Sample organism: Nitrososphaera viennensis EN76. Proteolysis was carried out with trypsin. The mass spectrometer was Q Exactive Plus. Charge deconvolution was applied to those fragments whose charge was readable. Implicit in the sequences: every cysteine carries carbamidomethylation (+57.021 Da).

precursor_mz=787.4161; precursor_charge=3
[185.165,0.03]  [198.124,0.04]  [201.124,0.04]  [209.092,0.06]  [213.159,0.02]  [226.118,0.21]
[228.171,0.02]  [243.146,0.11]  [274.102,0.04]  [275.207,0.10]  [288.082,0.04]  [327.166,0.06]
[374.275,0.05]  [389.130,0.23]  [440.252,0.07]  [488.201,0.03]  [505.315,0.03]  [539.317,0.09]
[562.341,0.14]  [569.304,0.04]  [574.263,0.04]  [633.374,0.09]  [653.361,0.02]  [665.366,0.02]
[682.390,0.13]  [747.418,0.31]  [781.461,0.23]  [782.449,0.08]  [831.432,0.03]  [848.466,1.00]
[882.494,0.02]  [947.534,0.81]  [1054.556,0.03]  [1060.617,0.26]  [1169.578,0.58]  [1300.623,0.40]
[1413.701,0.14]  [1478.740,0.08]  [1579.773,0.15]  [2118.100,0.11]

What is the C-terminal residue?
It is lysine (K).

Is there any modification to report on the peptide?
The answer is no.

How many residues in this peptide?
22 residues in total.

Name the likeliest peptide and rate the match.
KNPQTLVTGDDMLVTNAGMVKK, probability 0.99

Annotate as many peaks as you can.
185.165: internal-LV-CO; 201.124: internal-VT; 213.159: internal-LV; 226.118: b2-NH3; 228.171: internal-VK; 243.146: b2; 274.102: internal-TGD; 275.207: y2; 288.082: internal-GDD; 327.166: internal-PQT; 374.275: y3; 389.130: internal-TGDD; 440.252: internal-PQTL; 505.315: y4; 539.317: internal-PQTLV; 562.341: y5; 569.304: b5; 633.374: y6; 665.366: b6-NH3; 682.390: b6; 747.418: y7; 781.461: b7; 831.432: y8-NH3; 848.466: y8; 882.494: b8; 947.534: y9; 1054.556: b10; 1060.617: y10; 1169.578: b11; 1300.623: b12; 1413.701: b13; 1478.740: y14; 1579.773: y15; 2118.100: y20

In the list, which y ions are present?
y2, y3, y4, y5, y6, y7, y8, y9, y10, y14, y15 and y20.